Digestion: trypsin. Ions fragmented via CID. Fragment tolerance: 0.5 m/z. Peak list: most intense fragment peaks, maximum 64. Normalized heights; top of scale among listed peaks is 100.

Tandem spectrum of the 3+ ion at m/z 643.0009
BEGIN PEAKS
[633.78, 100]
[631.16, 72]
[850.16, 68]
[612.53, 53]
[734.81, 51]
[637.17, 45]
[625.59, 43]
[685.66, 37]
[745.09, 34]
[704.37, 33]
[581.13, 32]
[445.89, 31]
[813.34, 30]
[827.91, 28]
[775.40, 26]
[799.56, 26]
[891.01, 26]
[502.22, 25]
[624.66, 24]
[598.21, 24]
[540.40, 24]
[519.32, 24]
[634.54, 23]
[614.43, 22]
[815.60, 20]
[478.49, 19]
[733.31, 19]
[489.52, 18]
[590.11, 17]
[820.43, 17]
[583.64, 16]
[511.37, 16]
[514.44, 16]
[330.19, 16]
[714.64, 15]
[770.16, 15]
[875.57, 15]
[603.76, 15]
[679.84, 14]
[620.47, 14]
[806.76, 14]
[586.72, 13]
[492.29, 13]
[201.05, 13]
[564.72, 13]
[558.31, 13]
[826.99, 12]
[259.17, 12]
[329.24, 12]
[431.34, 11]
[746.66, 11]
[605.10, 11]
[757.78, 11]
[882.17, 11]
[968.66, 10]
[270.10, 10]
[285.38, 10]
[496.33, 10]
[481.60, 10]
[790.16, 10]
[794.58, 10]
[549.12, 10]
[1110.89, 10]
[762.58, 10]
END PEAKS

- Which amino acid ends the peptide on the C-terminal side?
  It is lysine (K).

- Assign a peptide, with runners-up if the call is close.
  DLTEVRPLIDAGQGWEK
Conf.: 99%
Lower-ranked matches: n/a

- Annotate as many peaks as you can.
  519.32 = y4, 704.37 = y6, 775.40 = y7, 445.89 = y8++, 685.66 = y12++, 734.81 = y13++, 799.56 = y14++, 850.16 = y15++, 330.19 = b3, 558.31 = b5, 612.53 = b11++, 733.31 = b14++, 891.01 = b16++, 259.17 = y2-NH3, 882.17 = b16-H2O++, 502.22 = y9++ or y4-NH3, 637.17 = p-H2O+++